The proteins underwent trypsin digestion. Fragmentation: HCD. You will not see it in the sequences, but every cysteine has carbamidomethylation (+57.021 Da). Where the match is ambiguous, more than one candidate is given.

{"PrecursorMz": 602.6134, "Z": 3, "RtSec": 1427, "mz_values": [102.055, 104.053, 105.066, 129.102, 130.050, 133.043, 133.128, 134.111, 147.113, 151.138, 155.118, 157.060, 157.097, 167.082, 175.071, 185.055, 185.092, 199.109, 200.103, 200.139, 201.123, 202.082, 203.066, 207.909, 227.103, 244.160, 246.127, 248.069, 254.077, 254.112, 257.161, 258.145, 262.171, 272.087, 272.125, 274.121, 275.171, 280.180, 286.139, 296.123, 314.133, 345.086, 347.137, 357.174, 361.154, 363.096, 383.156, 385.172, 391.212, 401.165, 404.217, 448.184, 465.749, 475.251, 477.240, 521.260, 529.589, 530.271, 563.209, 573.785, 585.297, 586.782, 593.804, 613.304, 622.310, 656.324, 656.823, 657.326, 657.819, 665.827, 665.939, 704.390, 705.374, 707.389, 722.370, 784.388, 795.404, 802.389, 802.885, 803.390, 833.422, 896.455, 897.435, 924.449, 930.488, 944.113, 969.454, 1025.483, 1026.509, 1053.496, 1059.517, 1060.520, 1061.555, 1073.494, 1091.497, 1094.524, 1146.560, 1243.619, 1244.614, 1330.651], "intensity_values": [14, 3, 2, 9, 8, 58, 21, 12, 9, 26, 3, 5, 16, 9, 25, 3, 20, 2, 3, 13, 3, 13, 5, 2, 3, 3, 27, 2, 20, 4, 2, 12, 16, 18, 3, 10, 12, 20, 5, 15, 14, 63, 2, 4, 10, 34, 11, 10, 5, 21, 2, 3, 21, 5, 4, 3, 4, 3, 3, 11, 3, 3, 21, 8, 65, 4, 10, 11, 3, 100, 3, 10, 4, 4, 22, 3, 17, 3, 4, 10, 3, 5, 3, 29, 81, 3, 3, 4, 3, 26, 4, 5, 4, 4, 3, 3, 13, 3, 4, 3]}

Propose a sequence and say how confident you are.
DSCISPSEPETKAEQK
Posterior probability: 0.99
Runners-up: nothing close

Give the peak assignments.
ion	m/z
imm E	102.055
y_1-H2O	129.102
imm C(cam)	133.043
y_1	147.113
internal-SP-CO	157.097
internal-SP-H2O	167.082
a_2	175.071
b_2-H2O	185.055
internal-SP	185.092
internal-EP-CO	199.109
internal-KA	200.139
internal-IS	201.123
b_2	203.066
internal-EP	227.103
internal-CI-CO	246.127
internal-SC	248.069
internal-SPS-H2O	254.112
y_2-H2O	257.161
y_2-NH3	258.145
internal-SPS	272.125
internal-CI	274.121
y_2	275.171
internal-PSE-H2O	296.123
internal-PSE	314.133
b_3-H2O	345.086
internal-SCI	361.154
b_3	363.096
internal-SPSE	401.165
y_3	404.217
internal-SCIS	448.184
y_8^2	465.749
y_4	475.251
y_9-H2O^2	521.260
y_9^2	530.271
b_5	563.209
y_10^2	573.785
y_11-H2O^2	613.304
y_11^2	622.310
internal-PETKAE	656.324
y_12-H2O^2	656.823
y_12-H2O^2 M+1	657.326
y_12^2	665.827
y_6	704.390
y_13^2	722.370
y_14^2	802.389
y_14^2 M+1	802.885
y_8	930.488
y_10	1146.560
y_11	1243.619
y_11 M+1	1244.614
y_12	1330.651

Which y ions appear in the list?
y1, y2, y3, y4, y6, y8, y9, y10, y11, y12, y13 and y14.